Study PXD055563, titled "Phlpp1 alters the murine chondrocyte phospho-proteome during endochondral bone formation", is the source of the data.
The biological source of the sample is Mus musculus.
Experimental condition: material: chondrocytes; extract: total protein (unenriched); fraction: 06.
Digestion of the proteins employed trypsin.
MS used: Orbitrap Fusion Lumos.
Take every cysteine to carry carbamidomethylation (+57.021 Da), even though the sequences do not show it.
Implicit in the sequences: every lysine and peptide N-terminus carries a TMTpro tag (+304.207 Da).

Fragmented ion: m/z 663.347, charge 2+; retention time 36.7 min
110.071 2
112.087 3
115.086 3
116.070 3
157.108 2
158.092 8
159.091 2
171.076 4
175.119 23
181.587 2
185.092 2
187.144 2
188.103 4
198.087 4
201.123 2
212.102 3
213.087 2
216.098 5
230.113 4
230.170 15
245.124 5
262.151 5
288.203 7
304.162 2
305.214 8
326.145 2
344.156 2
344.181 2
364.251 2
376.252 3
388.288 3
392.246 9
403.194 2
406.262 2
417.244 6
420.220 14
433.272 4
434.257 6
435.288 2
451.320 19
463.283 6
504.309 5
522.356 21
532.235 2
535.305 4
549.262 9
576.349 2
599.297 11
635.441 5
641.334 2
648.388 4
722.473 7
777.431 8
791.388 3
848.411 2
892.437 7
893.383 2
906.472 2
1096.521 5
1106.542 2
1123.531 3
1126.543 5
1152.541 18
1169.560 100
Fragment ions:
y1	175.119
y2	262.151
y4	420.220
y5	549.262
y7	791.388
y8	892.437
b1	434.257
b2	535.305
b3	648.388
b4	777.431
b5	906.472
y1-H2O	157.108
y1-NH3	158.092
y2-NH3	245.124
y4-NH3	403.194
y5-NH3	532.235
a1	406.262
internal TLE	344.181
imm. R-NH3	112.087
tag ion	305.214
Best hit: ETLEEGTSR (0.99)
Formula: C48[13C]7H93N13[15N]2O22 | Monoisotopic mass: 1324.6795 Da | Share of listed intensity explained: 27% | Bond coverage: 7 of 8 | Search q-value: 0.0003 | Taxon: Mus musculus | Neutral mass: 1324.679 Da | Order taken from the database: G6-T7